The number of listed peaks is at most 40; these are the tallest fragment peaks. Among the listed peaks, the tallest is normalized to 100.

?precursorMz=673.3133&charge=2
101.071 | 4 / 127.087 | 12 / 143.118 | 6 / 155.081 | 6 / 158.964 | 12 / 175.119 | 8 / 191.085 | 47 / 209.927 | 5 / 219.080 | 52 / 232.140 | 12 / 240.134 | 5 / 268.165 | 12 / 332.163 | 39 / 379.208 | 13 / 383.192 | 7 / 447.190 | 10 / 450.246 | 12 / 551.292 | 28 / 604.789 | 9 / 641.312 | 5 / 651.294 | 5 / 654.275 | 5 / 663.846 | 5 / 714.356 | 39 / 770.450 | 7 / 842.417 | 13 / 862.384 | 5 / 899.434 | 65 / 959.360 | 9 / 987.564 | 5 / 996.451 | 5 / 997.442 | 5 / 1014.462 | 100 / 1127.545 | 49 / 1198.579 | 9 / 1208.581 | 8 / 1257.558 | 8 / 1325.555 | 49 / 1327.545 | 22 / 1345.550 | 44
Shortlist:
1) M[Oxidation]ALDGQYTAFGR, confident
Precursor mass error: -0.9 ppm
Bonds covered: 11 of 11
Protein: dolichyl-phosphooligosaccharide-protein glycotransferase (NVIE_025270, A0A060HUN4)
Species: Nitrososphaera viennensis
Observed mass: 1344.612 Da
Matched peaks: 101.071 -> immonium Q | 155.081 -> b2-CH4SO | 175.119 -> y1 | 191.085 -> a2 | 219.080 -> b2 | 232.140 -> y2 | 268.165 -> b3-CH4SO | 332.163 -> b3 | 379.208 -> y3 | 383.192 -> b4-CH4SO | 447.190 -> b4 | 450.246 -> y4 | 551.292 -> y5 | 641.312 -> p-CH4SO²⁺ | 714.356 -> y6 | 842.417 -> y7 | 899.434 -> y8 | 996.451 -> y9-H2O | 997.442 -> y9-NH3 | 1014.462 -> y9 | 1127.545 -> y10 | 1198.579 -> y11

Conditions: The biological material was derived from Nitrososphaera viennensis EN76. Sample conditions: strain: EN76; material: membrane fraction; medium: freshwater medium with ammonium chloride and pyruvate; setting: continuous bioreactor culture; extract: n-dodecyl-beta-D-maltoside solubilised membrane proteins, gel bands. Digestion of the proteins employed trypsin. Note that the instrument was Q Exactive HF. Fragment peaks have been charge-reduced to 1+ wherever their charge could be determined.